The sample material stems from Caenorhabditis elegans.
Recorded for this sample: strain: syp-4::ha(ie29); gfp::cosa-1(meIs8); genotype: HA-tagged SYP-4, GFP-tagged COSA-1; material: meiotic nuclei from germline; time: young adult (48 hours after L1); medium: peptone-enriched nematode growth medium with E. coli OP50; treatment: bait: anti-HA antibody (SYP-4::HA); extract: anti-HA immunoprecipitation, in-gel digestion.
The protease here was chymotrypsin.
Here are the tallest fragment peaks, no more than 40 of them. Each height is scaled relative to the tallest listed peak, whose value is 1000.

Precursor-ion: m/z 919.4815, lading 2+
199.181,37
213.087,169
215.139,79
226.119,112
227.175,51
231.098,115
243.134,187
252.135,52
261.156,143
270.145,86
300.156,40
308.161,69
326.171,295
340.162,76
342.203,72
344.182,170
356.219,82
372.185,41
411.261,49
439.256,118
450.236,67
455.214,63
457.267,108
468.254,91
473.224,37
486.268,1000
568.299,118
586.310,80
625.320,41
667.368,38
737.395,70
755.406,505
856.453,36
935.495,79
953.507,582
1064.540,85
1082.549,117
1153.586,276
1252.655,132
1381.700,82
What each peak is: 199.181 -> IL-CO internal; 213.087 -> b2-H2O; 215.139 -> TI internal; 226.119 -> PQ internal; 227.175 -> IL internal; 231.098 -> b2; 243.134 -> LE internal; 252.135 -> TPA-H2O internal; 261.156 -> y2; 270.145 -> TPA internal; 300.156 -> EVA internal; 326.171 -> b3-H2O; 340.162 -> PQN internal; 342.203 -> LEV internal; 344.182 -> b3; 356.219 -> ILE internal; 372.185 -> y3-NH3; 439.256 -> b4-H2O; 457.267 -> b4; 468.254 -> y9-H2O 2+; 486.268 -> y4; 568.299 -> b5-H2O; 586.310 -> b5; 667.368 -> b6-H2O; 737.395 -> y7-H2O; 755.406 -> y7; 856.453 -> y8; 935.495 -> y9-H2O; 953.507 -> y9; 1064.540 -> y10-H2O; 1082.549 -> y10; 1153.586 -> y11; 1252.655 -> y12; 1381.700 -> y13
Top hit: ETILEVAEPTPATPQNK
Certainty: high, 99%
Mods: none; Theoretical neutral mass: 1836.9469 Da; Precursor mass error: +0.8 ppm; From protein: NADH dehydrogenase [ubiquinone] iron-sulfur protein 3, mitochondrial (nuo-2, Q86NC2); Species: Caenorhabditis elegans; Measured neutral mass: 1836.948 Da; Order taken from the database: E1-T2, P11-T13, P14-Q15, N16-K17